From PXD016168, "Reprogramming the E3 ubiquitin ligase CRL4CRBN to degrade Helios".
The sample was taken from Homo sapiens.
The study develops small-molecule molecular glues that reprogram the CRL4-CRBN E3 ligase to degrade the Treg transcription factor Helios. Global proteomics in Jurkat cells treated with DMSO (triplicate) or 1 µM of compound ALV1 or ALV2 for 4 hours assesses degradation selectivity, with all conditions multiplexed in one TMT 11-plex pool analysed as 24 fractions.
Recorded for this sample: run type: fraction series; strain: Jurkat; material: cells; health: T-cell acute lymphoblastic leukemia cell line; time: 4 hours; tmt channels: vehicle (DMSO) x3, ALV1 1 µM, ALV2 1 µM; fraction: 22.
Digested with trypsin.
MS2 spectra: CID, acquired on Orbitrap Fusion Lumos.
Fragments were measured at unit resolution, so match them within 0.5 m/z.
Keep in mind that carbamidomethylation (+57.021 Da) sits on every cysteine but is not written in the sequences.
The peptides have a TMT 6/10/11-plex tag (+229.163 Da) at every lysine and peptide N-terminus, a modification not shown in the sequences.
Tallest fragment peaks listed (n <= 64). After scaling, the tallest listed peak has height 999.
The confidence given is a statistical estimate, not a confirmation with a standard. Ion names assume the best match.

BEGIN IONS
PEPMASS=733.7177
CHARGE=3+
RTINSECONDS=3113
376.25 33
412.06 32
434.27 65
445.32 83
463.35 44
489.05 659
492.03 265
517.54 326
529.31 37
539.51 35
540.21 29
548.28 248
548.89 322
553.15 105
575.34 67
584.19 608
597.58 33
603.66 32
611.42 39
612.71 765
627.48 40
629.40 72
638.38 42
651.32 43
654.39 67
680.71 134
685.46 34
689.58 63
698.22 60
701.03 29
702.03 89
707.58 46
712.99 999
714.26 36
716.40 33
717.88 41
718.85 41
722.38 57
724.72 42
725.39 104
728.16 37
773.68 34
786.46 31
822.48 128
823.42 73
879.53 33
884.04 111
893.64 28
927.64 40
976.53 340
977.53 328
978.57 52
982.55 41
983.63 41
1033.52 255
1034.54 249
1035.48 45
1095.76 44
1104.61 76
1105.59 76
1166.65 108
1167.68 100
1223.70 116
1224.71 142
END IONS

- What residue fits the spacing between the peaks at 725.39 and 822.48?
  The residue matching the gap of 97.09 is proline (P), residue mass 97.05.

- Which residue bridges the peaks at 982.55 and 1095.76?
  The residue mass of leucine or isoleucine (L/I) is 113.08, which matches the gap of 113.21.

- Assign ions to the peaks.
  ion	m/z
y4+	434.27
b2+	445.32
y10++	489.05
b8++	492.03
y11++	517.54
b9++	548.28
y12++	553.15
b10++	584.19
b4-H2O+	611.42
b11++	612.71
b4+	629.40
y6+	654.39
b13++	689.58
y7+	725.39
y8+	822.48
y8+ isotope	823.42
y9+	879.53
y10+	976.53
b8+	982.55
y11+	1033.52
b9+	1095.76
y12+	1104.61
b10+	1166.65
b10+ isotope	1167.68
b11+	1223.70

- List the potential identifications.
  SQPSPQAGLAGPGPAGYSTAR [99%]

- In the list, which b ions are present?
  b2, b4, b8, b9, b10, b11 and b13.

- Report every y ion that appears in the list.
  y4, y6, y7, y8, y9, y10, y11 and y12.

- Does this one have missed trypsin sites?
  There are none.

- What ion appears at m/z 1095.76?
  For m/z 1095.76, the assignment is b9+: the first 9 residues (SQPSPQAGL), charge 1+.